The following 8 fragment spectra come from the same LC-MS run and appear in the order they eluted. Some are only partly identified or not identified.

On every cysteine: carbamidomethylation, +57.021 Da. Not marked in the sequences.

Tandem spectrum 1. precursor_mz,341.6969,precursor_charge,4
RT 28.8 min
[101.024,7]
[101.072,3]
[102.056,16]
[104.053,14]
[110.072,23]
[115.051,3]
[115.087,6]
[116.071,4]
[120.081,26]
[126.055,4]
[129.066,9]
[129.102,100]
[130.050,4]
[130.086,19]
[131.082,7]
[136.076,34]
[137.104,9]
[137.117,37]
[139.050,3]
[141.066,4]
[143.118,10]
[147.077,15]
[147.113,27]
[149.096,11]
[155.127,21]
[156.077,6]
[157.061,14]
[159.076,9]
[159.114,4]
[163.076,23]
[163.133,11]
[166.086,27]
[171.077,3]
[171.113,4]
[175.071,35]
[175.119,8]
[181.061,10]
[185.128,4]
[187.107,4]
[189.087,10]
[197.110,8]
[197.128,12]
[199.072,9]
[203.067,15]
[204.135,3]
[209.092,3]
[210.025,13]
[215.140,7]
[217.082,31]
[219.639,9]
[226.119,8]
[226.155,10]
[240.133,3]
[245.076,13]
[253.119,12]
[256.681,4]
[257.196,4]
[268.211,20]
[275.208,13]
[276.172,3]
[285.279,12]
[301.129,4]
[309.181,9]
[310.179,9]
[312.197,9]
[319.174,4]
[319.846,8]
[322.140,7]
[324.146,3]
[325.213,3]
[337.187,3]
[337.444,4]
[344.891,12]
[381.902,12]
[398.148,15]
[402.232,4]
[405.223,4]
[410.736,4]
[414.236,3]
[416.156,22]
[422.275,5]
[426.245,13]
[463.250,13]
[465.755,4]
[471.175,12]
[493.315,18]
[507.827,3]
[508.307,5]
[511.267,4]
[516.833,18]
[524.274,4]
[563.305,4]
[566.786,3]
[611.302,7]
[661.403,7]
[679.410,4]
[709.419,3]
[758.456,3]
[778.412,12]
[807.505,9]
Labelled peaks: 147.113 -> y1+; 275.208 -> y2+; 422.275 -> y3+; 493.315 -> y4+; 679.410 -> y6+; 807.505 -> y7+; 516.833 -> y9++; 344.891 -> y9+++; 426.245 -> y11+++; 203.067 -> b2+; 129.102 -> y1-H2O+; 130.086 -> y1-NH3+; 257.196 -> y2-H2O+; 661.403 -> y6-H2O+; 507.827 -> y9-H2O++; 175.071 -> a2+; 337.187 -> p-H2O++++; 337.444 -> p-NH3++++; 102.056 -> imm E; 120.081 -> imm F
Assignment: SDEPKKSVAFKK
Confidence in the match: very high, 99%
Chemical formula: C61H102N16O19 | Calculated monoisotopic mass: 1362.7507 Da | Observed mass: 1362.758 Da

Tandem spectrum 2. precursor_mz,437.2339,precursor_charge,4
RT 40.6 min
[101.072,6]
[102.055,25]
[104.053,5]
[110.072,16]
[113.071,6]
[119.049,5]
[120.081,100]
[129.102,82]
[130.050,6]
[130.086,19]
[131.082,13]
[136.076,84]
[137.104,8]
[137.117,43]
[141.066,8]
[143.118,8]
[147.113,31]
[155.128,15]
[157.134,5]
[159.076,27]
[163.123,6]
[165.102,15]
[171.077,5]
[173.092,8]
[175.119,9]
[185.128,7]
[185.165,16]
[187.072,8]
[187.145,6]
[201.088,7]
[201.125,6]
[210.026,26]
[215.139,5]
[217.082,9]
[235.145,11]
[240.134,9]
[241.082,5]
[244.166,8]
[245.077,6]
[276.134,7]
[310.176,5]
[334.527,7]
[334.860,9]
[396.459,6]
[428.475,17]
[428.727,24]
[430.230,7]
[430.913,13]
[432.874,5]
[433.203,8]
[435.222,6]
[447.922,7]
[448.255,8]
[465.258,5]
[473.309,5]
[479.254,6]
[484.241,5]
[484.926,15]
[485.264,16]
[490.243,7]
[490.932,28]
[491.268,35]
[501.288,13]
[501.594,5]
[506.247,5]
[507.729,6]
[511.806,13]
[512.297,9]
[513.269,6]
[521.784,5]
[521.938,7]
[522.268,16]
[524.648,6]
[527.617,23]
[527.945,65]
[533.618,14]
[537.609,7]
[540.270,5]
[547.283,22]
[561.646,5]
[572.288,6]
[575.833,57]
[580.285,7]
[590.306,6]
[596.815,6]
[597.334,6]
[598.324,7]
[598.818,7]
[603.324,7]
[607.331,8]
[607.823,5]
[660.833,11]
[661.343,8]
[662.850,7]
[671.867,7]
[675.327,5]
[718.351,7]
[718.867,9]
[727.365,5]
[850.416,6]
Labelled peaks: 147.113 -> y1+; 310.176 -> y2+; 501.288 -> y7++; 334.527 -> y7+++; 607.331 -> y9++; 447.922 -> y10+++; 490.932 -> y11+++; 533.618 -> y12+++; 276.134 -> b2+; 718.867 -> b11++; 129.102 -> y1-H2O+; 130.086 -> y1-NH3+; 598.324 -> y9-H2O++; 598.818 -> y9-NH3++; 101.072 -> imm Q; 102.055 -> imm E; 110.072 -> imm H; 120.081 -> imm F; 136.076 -> imm Y; 334.860 -> y7+++ isotope; 448.255 -> y10+++ isotope; 491.268 -> y11+++ isotope
Assignment: FQEKPDRRHELYK
Confidence in the match: very high, 99%
Chemical formula: C78H120N24O22 | Calculated monoisotopic mass: 1744.9009 Da | Observed mass: 1744.906 Da

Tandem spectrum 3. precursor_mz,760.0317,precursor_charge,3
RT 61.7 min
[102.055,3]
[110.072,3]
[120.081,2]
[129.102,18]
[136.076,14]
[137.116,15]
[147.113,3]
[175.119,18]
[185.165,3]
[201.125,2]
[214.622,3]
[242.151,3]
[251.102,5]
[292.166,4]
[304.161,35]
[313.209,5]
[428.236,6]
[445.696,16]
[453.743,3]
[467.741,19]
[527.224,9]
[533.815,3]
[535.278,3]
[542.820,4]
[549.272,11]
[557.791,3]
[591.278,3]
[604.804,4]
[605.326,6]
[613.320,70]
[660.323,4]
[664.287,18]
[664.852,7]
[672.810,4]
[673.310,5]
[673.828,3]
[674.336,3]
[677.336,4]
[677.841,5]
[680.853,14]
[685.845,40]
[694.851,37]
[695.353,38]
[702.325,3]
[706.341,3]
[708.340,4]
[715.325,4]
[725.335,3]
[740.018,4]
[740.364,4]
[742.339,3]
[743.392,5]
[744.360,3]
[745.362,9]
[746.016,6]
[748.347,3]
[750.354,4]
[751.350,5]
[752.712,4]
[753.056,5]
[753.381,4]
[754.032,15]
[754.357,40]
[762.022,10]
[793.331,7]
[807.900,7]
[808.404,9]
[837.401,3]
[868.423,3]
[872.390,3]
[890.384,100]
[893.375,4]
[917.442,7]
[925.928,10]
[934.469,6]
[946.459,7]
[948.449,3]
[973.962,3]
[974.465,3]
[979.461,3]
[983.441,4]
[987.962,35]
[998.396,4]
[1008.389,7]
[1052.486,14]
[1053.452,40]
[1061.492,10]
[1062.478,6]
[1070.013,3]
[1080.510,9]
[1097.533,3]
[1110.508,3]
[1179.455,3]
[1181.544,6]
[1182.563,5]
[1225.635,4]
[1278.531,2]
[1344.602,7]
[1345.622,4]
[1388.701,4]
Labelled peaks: 175.119 -> y1+; 304.161 -> y2+; 664.287 -> y6+; 793.331 -> y7+; 890.384 -> y8+; 445.696 -> y8++; 1053.452 -> y9+; 527.224 -> y9++; 1181.544 -> y10+; 591.278 -> y10++; 1344.602 -> y11+; 672.810 -> y11++; 925.928 -> y15++; 983.441 -> y16++; 1061.492 -> y17++; 313.209 -> b2+; 428.236 -> b3+; 214.622 -> b3++; 934.469 -> b7+; 467.741 -> b7++; 1097.533 -> b8+; 549.272 -> b8++; 1225.635 -> b9+; 613.320 -> b9++; 1388.701 -> b10+; 694.851 -> b10++; 807.900 -> b12++; 987.962 -> b16++; 1052.486 -> b17++; 917.442 -> b7-NH3+; 1080.510 -> b8-NH3+; 604.804 -> b9-NH3++; 685.845 -> b10-H2O++; 979.461 -> b16-NH3++; 754.032 -> p-H2O+++; 754.357 -> p-NH3+++; 292.166 -> internal-YK; 102.055 -> imm E; 136.076 -> imm Y; 673.310 -> y11++ isotope; 695.353 -> b10++ isotope; 808.404 -> b12++ isotope
Assignment: RRDITYEYKYPEGSSEER
Confidence in the match: very high, 99%
Chemical formula: C98H148N28O35 | Calculated monoisotopic mass: 2277.0662 Da | Observed mass: 2277.073 Da

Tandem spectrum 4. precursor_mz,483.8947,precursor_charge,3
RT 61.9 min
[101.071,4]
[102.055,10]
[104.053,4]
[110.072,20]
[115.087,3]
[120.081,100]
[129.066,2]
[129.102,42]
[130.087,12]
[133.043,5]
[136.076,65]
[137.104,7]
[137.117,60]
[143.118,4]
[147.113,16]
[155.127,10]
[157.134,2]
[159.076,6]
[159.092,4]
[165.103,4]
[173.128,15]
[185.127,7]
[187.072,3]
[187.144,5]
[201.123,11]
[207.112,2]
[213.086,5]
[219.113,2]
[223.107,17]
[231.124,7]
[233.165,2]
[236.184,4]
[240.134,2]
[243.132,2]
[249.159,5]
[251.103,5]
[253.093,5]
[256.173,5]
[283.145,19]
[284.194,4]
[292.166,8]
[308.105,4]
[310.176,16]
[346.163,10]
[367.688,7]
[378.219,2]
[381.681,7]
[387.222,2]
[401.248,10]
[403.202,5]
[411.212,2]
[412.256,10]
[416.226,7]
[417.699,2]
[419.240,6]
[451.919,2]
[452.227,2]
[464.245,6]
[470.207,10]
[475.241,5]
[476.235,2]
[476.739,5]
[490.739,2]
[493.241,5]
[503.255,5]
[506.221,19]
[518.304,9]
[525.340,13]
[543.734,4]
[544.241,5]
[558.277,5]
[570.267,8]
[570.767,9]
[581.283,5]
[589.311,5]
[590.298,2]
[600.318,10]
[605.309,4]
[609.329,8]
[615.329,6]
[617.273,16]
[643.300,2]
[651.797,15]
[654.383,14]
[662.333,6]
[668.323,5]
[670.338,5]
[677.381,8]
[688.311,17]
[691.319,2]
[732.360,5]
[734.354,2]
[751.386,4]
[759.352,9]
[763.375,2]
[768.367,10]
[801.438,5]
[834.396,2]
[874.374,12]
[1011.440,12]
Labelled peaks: 147.113 -> y1+; 310.176 -> y2+; 470.207 -> y3+; 617.273 -> y4+; 688.311 -> y5+; 759.352 -> y6+; 874.374 -> y7+; 1011.440 -> y8+; 506.221 -> y8++; 570.267 -> y9++; 651.797 -> y10++; 691.319 -> b5+; 346.163 -> b5++; 381.681 -> b6++; 490.739 -> b8++; 129.102 -> y1-H2O+; 130.087 -> y1-NH3+; 292.166 -> y2-H2O+; 558.277 -> b4-H2O+; 283.145 -> a2+; 159.076 -> internal-N(deam)A-CO; 187.072 -> internal-N(deam)A; 219.113 -> internal-AF; 253.093 -> internal-HN(deam); 308.105 -> internal-FC; 452.227 -> internal-KHN(deam)A; 110.072 -> imm H; 120.081 -> imm F; 133.043 -> imm C(cam); 136.076 -> imm Y; 570.767 -> y9++ isotope
Assignment: FYKHN(deam)AAFCYK
Confidence in the match: very high, 99%
Chemical formula: C69H92N16O17S | Calculated monoisotopic mass: 1448.6547 Da | Observed mass: 1448.662 Da

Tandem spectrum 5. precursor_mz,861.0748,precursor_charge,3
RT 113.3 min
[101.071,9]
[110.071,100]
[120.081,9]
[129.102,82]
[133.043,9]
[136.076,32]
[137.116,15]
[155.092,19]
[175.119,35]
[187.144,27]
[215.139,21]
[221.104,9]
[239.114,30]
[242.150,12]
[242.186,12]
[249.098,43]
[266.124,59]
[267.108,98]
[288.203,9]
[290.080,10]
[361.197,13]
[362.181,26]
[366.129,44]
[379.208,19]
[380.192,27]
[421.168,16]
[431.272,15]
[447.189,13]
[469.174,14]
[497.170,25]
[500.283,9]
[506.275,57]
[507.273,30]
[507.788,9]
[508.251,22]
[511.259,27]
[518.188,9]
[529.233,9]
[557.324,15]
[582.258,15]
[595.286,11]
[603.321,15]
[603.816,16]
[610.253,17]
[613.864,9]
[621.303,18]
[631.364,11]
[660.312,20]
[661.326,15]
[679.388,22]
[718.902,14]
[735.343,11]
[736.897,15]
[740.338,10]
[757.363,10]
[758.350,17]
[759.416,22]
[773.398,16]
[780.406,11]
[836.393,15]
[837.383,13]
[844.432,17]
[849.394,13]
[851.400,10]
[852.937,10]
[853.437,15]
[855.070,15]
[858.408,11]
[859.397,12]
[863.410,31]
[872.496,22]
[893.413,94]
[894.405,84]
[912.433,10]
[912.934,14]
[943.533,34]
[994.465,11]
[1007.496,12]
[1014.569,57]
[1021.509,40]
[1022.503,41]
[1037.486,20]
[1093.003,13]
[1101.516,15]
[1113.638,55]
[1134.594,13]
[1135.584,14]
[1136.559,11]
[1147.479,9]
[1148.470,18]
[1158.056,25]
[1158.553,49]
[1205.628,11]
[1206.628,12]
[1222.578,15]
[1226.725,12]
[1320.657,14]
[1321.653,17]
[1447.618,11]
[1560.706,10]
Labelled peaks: 175.119 -> y1+; 506.275 -> y4+; 621.303 -> y5+; 735.343 -> y6+; 836.393 -> y7+; 893.413 -> y8+; 1021.509 -> y9+; 511.259 -> y9++; 1134.594 -> y10+; 1205.628 -> y11+; 603.321 -> y11++; 1320.657 -> y12+; 912.433 -> y16++; 1037.486 -> y18++; 1101.516 -> y19++; 1158.056 -> y20++; 1222.578 -> y21++; 267.108 -> b2+; 380.192 -> b3+; 508.251 -> b4+; 595.286 -> b5+; 758.350 -> b6+; 859.397 -> b7+; 1148.470 -> b9+; 1447.618 -> b12+; 1560.706 -> b13+; 1093.003 -> y19-NH3++; 249.098 -> b2-H2O+; 362.181 -> b3-H2O+; 740.338 -> b6-H2O+; 239.114 -> a2+; 855.070 -> p-H2O+++; 242.150 -> internal-IQ; 242.186 -> internal-LK; 290.080 -> internal-CE; 447.189 -> internal-DSLM; 518.188 -> internal-CEID; 101.071 -> imm Q; 110.071 -> imm H; 133.043 -> imm C(cam); 136.076 -> imm Y; 912.934 -> y16++ isotope; 1158.553 -> y20++ isotope; 1206.628 -> y11+ isotope; 1321.653 -> y12+ isotope
Assignment: HQ(deam)IQSYTCEIDALKGTNDSLMR
Confidence in the match: low, 55%
Other candidates: HQIQ(deam)SYTCEIDALKGTNDSLMR (low, 45%)
The fragments leave the site open.
Observed mass: 2580.203 Da

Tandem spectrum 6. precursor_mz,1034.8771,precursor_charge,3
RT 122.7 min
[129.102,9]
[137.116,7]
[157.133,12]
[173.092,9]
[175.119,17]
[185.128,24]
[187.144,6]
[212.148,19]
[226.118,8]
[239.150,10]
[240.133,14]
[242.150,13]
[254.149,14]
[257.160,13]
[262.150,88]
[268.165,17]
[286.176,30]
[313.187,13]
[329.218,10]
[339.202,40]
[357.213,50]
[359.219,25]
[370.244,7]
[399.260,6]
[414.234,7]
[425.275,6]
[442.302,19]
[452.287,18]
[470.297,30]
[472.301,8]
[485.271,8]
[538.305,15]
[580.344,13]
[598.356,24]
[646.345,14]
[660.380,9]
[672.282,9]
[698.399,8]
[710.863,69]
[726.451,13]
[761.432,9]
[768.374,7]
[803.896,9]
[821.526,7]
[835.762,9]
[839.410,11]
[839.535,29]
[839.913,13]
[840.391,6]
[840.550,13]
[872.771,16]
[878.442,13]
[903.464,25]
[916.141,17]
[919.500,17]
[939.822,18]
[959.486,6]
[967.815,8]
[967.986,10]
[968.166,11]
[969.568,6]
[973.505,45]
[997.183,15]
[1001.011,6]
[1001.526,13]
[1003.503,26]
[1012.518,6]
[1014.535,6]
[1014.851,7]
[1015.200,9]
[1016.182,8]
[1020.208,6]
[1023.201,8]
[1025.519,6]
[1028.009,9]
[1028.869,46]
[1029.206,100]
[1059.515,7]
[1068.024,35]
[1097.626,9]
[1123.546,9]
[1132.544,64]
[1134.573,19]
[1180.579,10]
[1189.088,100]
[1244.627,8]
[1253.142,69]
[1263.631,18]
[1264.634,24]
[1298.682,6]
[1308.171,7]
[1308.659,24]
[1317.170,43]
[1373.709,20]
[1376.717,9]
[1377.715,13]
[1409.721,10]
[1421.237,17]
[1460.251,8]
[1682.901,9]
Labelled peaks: 175.119 -> y1+; 262.150 -> y2+; 919.500 -> y8+; 538.305 -> y9++; 646.345 -> y11++; 710.863 -> y12++; 768.374 -> y13++; 803.896 -> y14++; 839.410 -> y15++; 903.464 -> y16++; 967.986 -> y17++; 1003.503 -> y18++; 1068.024 -> y19++; 1132.544 -> y20++; 1189.088 -> y21++; 1253.142 -> y22++; 1317.170 -> y23++; 1373.709 -> y24++; 939.822 -> y25+++; 973.505 -> y26+++; 997.183 -> y27+++; 185.128 -> b2+; 286.176 -> b3+; 357.213 -> b4+; 470.297 -> b5+; 598.356 -> b6+; 726.451 -> b7+; 839.535 -> b8+; 1097.626 -> b10+; 1682.901 -> b16+; 1421.237 -> b26++; 1059.515 -> y19-NH3++; 1123.546 -> y20-H2O++; 1180.579 -> y21-NH3++; 1244.627 -> y22-NH3++; 1308.171 -> y23-H2O++; 1308.659 -> y23-NH3++; 268.165 -> b3-H2O+; 339.202 -> b4-H2O+; 452.287 -> b5-H2O+; 580.344 -> b6-H2O+; 821.526 -> b8-H2O+; 157.133 -> a2+; 329.218 -> a4+; 442.302 -> a5+; 1028.869 -> p-H2O+++; 1029.206 -> p-NH3+++; 173.092 -> internal-AT; 242.150 -> internal-LQ; 257.160 -> internal-QK; 313.187 -> internal-ALQ; 370.244 -> internal-LQK; 414.234 -> internal-TALQ; 839.913 -> y15++ isotope
Assignment: LATALQKLEEAEKAADESERGMKVIESR
Confidence in the match: very high, 99%
Chemical formula: C130H224N38O47S | Calculated monoisotopic mass: 3101.6027 Da | Observed mass: 3101.609 Da

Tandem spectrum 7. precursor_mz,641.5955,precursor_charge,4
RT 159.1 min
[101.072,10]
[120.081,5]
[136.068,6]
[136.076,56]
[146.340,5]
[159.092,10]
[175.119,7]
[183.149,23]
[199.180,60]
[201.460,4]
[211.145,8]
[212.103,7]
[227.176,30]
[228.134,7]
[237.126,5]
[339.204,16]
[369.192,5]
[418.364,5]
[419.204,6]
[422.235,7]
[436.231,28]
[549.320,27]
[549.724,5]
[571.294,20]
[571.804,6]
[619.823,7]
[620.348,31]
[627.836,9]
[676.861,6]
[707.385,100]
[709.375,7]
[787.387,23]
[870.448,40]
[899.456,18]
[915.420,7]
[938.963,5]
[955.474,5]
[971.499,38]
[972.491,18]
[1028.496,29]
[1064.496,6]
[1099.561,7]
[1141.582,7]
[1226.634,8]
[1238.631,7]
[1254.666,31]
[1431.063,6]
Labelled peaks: 175.119 -> y1+; 436.231 -> y3+; 549.320 -> y4+; 620.348 -> y5+; 707.385 -> y6+; 870.448 -> y7+; 971.499 -> y8+; 1099.561 -> y9+; 227.176 -> b2+; 1141.582 -> b10+; 571.294 -> b10++; 1254.666 -> b11+; 627.836 -> b11++; 972.491 -> b17++; 419.204 -> y3-NH3+; 199.180 -> a2+; 183.149 -> internal-LP-CO; 211.145 -> internal-LP; 228.134 -> internal-IN; 339.204 -> internal-PIQ; 101.072 -> imm Q; 120.081 -> imm F; 136.076 -> imm Y
Assignment: LLEGEESRINLPIQTYSALNFR
Confidence in the match: very high, 99%
Chemical formula: C114H183N31O36 | Calculated monoisotopic mass: 2562.3442 Da | Observed mass: 2562.353 Da

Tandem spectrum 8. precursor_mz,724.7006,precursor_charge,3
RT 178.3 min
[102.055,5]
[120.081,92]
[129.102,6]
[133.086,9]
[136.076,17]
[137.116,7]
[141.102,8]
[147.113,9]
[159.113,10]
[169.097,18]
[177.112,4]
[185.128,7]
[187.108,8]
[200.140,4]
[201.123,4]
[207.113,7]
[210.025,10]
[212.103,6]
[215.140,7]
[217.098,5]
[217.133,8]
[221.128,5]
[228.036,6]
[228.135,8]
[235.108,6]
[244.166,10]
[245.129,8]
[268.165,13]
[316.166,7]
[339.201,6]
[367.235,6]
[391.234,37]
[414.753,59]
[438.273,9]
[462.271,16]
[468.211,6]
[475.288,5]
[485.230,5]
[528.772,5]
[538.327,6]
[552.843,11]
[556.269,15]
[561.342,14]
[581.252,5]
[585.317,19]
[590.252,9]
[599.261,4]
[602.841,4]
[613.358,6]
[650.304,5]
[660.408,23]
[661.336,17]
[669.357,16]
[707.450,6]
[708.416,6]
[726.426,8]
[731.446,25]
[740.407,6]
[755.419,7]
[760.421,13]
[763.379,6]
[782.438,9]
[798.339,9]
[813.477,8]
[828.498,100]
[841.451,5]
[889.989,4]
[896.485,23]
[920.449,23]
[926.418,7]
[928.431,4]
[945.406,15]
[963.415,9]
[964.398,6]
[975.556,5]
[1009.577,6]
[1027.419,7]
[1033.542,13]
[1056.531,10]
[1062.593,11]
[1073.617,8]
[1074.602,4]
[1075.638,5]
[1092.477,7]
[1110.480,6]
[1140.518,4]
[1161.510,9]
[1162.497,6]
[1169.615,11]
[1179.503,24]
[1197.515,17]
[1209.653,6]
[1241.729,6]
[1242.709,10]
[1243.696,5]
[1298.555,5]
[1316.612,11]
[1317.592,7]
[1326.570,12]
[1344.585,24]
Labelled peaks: 147.113 -> y1+; 391.234 -> y3+; 462.271 -> y4+; 561.342 -> y5+; 660.408 -> y6+; 731.446 -> y7+; 828.498 -> y8+; 414.753 -> y8++; 975.556 -> y9+; 1062.593 -> y10+; 963.415 -> b8+; 1110.480 -> b9+; 1197.515 -> b10+; 599.261 -> b10++; 1344.585 -> b11+; 129.102 -> y1-H2O+; 798.339 -> b7-H2O+; 945.406 -> b8-H2O+; 1092.477 -> b9-H2O+; 1179.503 -> b10-H2O+; 590.252 -> b10-H2O++; 1326.570 -> b11-H2O+; 102.055 -> a1+; 141.102 -> internal-PA-CO; 169.097 -> internal-PA; 207.113 -> internal-FS-CO; 217.098 -> internal-FS-H2O; 217.133 -> internal-FP-CO; 235.108 -> internal-FS; 245.129 -> internal-FP; 268.165 -> internal-PAV; 316.166 -> internal-FPA; 367.235 -> internal-PAVV; 438.273 -> internal-PAVVA; 120.081 -> imm F
Assignment: EGDEQRTFFSFPAVVAPFK
Confidence in the match: very high, 99%
Chemical formula: C102H146N24O29 | Calculated monoisotopic mass: 2171.0688 Da | Observed mass: 2171.080 Da

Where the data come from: The biological source of the sample is Homo sapiens. Conditions of this sample: material: prostate tissue, FFPE radical prostatectomy; extract: whole cell protein extract, FASP digest; method: super-SILAC spike-in, SAX fractionation, Q Exactive. The proteins were cleaved with trypsin. Fragmentation was carried out by HCD.